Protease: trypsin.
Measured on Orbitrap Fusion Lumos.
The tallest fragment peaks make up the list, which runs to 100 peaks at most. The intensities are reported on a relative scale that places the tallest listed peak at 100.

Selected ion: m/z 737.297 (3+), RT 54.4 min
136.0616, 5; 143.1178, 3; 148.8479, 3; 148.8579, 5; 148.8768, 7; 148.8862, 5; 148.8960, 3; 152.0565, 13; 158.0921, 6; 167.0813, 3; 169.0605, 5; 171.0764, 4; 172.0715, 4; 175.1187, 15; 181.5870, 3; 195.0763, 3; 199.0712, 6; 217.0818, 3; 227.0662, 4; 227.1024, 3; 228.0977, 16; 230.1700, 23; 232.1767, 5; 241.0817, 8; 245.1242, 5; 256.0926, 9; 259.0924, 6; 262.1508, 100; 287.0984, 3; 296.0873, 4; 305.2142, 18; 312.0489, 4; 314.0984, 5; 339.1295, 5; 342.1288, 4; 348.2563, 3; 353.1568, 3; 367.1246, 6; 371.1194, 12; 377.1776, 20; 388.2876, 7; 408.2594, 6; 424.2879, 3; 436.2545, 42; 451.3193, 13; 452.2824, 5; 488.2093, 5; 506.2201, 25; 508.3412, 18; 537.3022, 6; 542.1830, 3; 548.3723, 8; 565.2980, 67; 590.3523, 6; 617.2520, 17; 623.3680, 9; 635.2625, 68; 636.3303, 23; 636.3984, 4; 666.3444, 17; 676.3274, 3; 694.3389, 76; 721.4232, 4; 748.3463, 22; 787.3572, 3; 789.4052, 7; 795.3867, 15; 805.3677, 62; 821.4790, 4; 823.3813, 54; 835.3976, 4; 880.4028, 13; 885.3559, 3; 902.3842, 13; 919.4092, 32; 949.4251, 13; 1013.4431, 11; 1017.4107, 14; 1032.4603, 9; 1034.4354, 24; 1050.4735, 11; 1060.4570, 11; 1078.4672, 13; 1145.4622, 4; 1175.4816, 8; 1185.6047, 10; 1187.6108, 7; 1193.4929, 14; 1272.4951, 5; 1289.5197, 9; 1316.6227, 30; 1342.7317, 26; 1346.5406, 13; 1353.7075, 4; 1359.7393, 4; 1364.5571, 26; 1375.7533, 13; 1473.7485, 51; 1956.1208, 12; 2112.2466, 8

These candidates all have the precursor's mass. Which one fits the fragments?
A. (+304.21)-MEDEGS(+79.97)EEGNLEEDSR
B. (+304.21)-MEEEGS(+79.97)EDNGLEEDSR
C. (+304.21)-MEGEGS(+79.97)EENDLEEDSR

The answer is (+304.21)-MEEEGS(+79.97)EDNGLEEDSR, option B. Matched b and y fragment ions: 9 for A, 14 for B and 8 for C.

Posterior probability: 0.99
Annotated peaks: y1 (175.1187), y2 (262.1508), y3 (377.1776), y4 (506.2201), y5 (635.2625), y6 (748.3463), y7 (805.3677), y8 (919.4092), y9 (1034.4354), b1 (436.2545), b2 (565.2980), b3 (694.3389), b4 (823.3813), b5 (880.4028), y1-NH3 (158.0921), y2-NH3 (245.1242), y4-H2O (488.2093), y5-H2O (617.2520), y7-H2O (787.3572), y8-NH3 (902.3842), y9-NH3 (1017.4107), y10-H2O (1145.4622), y12-H3PO4 (1289.5197), b3-H2O (676.3274), b6-H3PO4 (949.4251), b7-H3PO4 (1078.4672), b8-H3PO4 (1193.4929), b10-H3PO4 (1364.5571), a1 (408.2594), a2 (537.3022), a3 (666.3444), a4 (795.3867), internal-NG (172.0715), internal-EE-H2O (241.0817), internal-EE (259.0924), internal-DNG (287.0984), whole tag (305.2142)